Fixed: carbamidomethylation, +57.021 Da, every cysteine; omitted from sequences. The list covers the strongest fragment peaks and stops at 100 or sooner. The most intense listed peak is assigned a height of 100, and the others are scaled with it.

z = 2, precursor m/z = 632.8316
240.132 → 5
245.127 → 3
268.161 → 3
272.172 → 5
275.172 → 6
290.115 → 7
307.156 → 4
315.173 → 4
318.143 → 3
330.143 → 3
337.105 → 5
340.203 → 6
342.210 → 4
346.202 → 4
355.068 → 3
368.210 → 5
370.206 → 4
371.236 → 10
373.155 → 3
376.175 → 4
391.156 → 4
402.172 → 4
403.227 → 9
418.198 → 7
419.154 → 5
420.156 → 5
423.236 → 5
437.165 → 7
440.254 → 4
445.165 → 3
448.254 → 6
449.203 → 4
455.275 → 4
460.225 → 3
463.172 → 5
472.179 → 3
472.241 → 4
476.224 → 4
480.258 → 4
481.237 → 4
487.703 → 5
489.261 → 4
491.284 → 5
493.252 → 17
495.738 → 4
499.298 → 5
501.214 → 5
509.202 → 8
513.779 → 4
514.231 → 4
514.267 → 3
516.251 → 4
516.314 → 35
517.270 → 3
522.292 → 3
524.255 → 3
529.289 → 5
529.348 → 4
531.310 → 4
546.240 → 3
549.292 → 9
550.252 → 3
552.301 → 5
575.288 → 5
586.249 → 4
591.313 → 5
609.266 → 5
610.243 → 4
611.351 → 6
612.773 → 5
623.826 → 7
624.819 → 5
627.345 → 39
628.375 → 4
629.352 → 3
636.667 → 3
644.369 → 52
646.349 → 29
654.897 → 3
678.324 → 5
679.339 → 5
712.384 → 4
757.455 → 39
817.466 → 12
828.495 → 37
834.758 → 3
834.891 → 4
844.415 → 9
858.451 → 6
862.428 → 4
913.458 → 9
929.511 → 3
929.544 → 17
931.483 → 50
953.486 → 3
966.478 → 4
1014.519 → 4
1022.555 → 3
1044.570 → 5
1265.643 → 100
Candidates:
#1 DGYTALQLGAGAK (0.99)
Cleavages seen: 8 of 12
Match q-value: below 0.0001
Source protein: Large ribosomal subunit protein uL3 (rplC, Q9A8V3)
Protein positions: 49-61
Annotated peaks: [(275.172, "y3"), (346.202, "y4"), (370.206, "int. QLGA"), (403.227, "y5"), (419.154, "b4-H2O"), (437.165, "b4"), (516.314, "y6"), (623.826, "parent-H2O 2+"), (627.345, "y7-NH3"), (644.369, "y7"), (757.455, "y8"), (828.495, "y9"), (844.415, "b8-H2O"), (862.428, "b8"), (929.544, "y10")]

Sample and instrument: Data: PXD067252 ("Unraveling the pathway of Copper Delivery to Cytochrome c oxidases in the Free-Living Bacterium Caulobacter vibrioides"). The material is from Caulobacter vibrioides NA1000. The sample: strain: NA1000; material: whole cells. The digestion used trypsin. Recorded on timsTOF Pro.